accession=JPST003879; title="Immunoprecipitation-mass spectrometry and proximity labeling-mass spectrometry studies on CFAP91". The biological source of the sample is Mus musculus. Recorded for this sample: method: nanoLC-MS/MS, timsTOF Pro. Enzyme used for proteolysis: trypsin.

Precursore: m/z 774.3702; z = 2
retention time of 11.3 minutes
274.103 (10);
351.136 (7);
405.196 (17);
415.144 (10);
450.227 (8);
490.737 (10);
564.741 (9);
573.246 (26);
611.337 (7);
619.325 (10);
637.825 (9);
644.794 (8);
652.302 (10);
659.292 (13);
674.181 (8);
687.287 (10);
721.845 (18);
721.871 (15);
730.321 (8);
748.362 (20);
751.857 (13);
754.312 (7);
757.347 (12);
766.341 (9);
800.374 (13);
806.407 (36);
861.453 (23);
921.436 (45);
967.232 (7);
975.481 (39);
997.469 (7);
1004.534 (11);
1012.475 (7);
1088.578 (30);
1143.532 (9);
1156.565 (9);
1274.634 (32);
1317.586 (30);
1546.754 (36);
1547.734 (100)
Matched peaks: 405.196 y3, 619.325 y5, 748.362 y6, 861.453 y7, 975.481 y8, 1088.578 y9, 1274.634 y11, 637.825 y11 2+, 274.103 b2, 573.246 b5, 687.287 b6, 800.374 b7, 1143.532 b10, 659.292 a6, 1547.734 prec
Top hit: (+57.02)-SEGELNLETLEEK [toss-up] / SE(+57.02)GELNLETLEEK [long shot]
These differ only in where the modification sits.
Precursor neutral mass: 1546.726 Da